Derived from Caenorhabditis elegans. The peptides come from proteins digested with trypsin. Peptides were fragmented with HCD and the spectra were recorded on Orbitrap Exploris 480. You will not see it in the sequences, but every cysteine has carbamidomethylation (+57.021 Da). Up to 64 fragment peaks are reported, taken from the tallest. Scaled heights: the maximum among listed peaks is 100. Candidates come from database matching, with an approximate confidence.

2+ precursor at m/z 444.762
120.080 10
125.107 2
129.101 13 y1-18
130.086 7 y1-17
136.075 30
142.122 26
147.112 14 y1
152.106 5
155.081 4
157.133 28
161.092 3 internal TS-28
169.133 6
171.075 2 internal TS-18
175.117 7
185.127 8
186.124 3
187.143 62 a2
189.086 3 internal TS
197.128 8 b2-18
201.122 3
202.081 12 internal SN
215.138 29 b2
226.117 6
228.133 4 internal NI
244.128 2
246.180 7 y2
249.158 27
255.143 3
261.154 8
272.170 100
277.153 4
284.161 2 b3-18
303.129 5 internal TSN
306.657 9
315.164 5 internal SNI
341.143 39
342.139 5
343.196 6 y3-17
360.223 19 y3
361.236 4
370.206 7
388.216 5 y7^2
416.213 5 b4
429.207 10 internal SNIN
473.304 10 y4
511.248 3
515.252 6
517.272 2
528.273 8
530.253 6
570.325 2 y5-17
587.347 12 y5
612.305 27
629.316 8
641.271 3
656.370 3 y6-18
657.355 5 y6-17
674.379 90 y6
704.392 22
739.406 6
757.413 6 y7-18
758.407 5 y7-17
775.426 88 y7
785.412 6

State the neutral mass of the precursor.
887.509 Da, where the mass equals 2 times (m/z − 1.00728).

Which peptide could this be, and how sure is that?
ITSNINVK (99%)

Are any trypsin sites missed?
There are none.

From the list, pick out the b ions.
b2 and b4.

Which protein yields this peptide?
Ell-associated factor Eaf (eaf-1, Q9TXQ9), residues 104 to 111.